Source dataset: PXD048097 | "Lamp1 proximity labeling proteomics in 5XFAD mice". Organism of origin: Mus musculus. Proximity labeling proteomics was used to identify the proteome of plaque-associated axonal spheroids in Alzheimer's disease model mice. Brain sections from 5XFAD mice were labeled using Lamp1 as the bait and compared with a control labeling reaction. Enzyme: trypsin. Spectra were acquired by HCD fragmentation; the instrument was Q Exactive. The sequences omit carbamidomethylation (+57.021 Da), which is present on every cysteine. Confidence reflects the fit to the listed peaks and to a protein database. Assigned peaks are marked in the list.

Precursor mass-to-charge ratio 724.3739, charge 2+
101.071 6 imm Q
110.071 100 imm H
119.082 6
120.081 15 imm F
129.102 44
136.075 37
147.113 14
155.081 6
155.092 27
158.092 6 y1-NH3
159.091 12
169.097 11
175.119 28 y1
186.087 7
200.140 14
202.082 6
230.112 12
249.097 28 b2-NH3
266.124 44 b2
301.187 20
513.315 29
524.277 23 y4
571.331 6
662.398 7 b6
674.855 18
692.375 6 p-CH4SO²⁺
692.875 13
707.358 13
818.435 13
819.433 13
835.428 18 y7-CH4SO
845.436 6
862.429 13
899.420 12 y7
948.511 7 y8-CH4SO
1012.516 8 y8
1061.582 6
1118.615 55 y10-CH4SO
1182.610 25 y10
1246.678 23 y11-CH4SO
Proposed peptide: HQGLLLM[Oxidation]DTTFR
Match probability: 99%
Cleavages seen: 6 of 11 | Measured neutral mass: 1446.733 Da | Cleavage: one end was not made by the enzyme